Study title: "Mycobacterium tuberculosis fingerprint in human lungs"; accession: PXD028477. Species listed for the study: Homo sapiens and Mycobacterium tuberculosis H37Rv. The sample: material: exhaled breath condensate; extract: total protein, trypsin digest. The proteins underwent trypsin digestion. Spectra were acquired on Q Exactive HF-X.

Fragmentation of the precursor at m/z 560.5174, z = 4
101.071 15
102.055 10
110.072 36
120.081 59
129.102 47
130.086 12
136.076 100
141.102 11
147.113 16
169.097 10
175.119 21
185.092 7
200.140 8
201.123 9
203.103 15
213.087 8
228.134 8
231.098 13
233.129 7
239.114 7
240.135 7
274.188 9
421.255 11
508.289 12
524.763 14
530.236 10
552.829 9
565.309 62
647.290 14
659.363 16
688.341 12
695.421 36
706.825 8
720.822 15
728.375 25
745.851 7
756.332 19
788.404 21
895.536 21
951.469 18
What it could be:
- TEQKDFDGRSEFAYGSFVR, confident, 99%
Mods: none
Molecular formula: C99H143N27O33
Mass error: +2.8 ppm
Cleavages seen: 11 of 18
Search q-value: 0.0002
Source protein: Alpha-crystallin (hspX, P9WMK1)
Neutral mass: 2238.040 Da
Order not fixed by the main ion series: T1-E2, Q3-F6, G8-E11
Peak labels: 136.076 = imm Y | 565.309 = y(5) | 120.081 = imm F | 728.375 = y(6) | 175.119 = y(1) | 756.332 = b(13)(2+) | 203.103 = a(2) | 720.822 = b(12)(2+) | 101.071 = imm Q | 647.290 = b(11)(2+) | 231.098 = b(2) | 508.289 = y(4) | 688.341 = y(12)(2+) | 421.255 = y(3) | 102.055 = imm E | 274.188 = y(2) | 213.087 = b(2)-18 | 745.851 = y(13)(2+)